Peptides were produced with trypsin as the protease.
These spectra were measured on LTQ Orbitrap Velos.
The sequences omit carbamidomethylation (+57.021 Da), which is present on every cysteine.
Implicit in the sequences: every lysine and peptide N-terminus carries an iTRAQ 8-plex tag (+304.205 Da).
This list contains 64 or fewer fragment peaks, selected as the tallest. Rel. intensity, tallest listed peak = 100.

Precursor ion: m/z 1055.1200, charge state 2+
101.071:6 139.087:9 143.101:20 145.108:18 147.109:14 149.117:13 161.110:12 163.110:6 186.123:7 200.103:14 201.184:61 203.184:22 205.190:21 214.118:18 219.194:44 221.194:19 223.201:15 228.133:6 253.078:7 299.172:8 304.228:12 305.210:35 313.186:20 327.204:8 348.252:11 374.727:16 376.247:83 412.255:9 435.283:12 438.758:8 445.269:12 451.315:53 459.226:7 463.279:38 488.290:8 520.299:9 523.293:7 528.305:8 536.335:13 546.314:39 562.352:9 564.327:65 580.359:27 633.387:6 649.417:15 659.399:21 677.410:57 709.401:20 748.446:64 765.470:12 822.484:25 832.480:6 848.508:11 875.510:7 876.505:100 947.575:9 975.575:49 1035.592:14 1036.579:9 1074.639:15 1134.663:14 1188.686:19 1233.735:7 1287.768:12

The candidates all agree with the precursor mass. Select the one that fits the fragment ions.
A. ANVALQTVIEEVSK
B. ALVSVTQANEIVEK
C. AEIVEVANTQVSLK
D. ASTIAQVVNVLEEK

Candidate D.

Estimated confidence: 0.99
Assignments:
ion	m/z
y1 +K	451.32
y2 +E	580.36
y3 +E	709.40
y4 +L	822.48
y6 +NV	1035.59
y7 +V	1134.66
y8 +V	1233.74
b1 +A	376.25
b2 +S	463.28
b3 +T	564.33
b4 +I	677.41
b5 +A	748.45
b6 +Q	876.51
b7 +V	975.58
b8 +V	1074.64
b9 +N	1188.69
y2-H2O	562.35
b2-H2O	445.27
b3-H2O	546.31
b4-H2O	659.40
a1	348.25
a2	435.28
a3	536.34
a4	649.42
a6	848.51
a7	947.58
int VN-CO	186.12
int AQ	200.10
int VN	214.12
int QV	228.13
int AQV	299.17
int IAQ	313.19
int QVV	327.20
int IAQV	412.26
immonium Q	101.07
intact tag	305.21